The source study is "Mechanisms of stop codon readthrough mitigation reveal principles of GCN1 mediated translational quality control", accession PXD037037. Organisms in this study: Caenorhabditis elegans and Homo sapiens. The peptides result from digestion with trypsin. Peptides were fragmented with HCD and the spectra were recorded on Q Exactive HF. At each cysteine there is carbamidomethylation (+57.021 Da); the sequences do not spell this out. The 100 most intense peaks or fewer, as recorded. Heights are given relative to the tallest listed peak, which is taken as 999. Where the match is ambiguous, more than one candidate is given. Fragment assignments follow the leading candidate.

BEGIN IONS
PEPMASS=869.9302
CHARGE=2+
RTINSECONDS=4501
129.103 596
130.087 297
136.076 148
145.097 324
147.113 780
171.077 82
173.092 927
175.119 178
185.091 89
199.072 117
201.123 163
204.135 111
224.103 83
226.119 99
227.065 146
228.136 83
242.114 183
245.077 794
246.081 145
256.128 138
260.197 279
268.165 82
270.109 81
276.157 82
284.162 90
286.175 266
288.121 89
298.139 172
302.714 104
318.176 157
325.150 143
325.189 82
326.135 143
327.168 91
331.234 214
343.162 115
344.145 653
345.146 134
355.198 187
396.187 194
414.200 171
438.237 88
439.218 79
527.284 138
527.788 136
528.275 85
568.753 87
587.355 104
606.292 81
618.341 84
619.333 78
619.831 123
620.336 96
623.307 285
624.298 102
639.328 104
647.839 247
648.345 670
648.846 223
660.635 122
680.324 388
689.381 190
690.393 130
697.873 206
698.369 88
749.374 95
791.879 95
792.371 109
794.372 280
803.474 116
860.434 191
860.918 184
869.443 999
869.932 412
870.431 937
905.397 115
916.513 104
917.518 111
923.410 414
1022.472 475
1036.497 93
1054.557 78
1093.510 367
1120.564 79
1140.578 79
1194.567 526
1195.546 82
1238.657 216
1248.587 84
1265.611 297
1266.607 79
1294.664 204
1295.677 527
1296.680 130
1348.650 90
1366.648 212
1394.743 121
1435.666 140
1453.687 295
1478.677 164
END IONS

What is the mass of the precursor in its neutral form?
Multiplying (m/z − 1.00728) by 2 gives a neutral mass of 1737.846 Da.

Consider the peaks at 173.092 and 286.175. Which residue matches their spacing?
The peaks are 113.083 apart, matching leucine or isoleucine (L/I) with residue mass 113.084.

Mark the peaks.
- y(1)-H2O, 129.103
- y(1)-NH3, 130.087
- imm(Y), 136.076
- a(2), 145.097
- y(1), 147.113
- b(2), 173.092
- int PS, 185.091
- int LS, 201.123
- int GPS-H2O, 224.103
- int GPS, 242.114
- b(3)-H2O, 268.165
- y(2), 276.157
- b(3), 286.175
- int VEN-H2O, 325.150
- int VEN, 343.162
- b(4)-H2O, 355.198
- int AVEN, 414.200
- y(3), 439.218
- b(6)-H2O, 527.284
- y(5), 623.307
- y(12)-H2O²⁺, 624.298
- y(6), 680.324
- y(7), 794.372
- parent-H2O²⁺, 860.918
- parent²⁺, 869.932
- y(8)-H2O, 905.397
- y(8), 923.410
- y(9), 1022.472
- y(10), 1093.510
- y(11), 1194.567
- y(12)-NH3, 1248.587
- y(12), 1265.611
- y(12) isotope, 1266.607
- y(13)-H2O, 1348.650
- y(13), 1366.648
- y(14)-H2O, 1435.666
- y(14), 1453.687

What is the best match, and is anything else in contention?
TALSTATAVENGPSYEK (very strong, 99%)
Probable second peptide in the scan: EDVVGPSHNIAASEALK [z=2] - b(2) 245.077, y(2) 260.197, y(3) 331.234, b(3) 344.145, y(7) 689.381, y(9) 916.513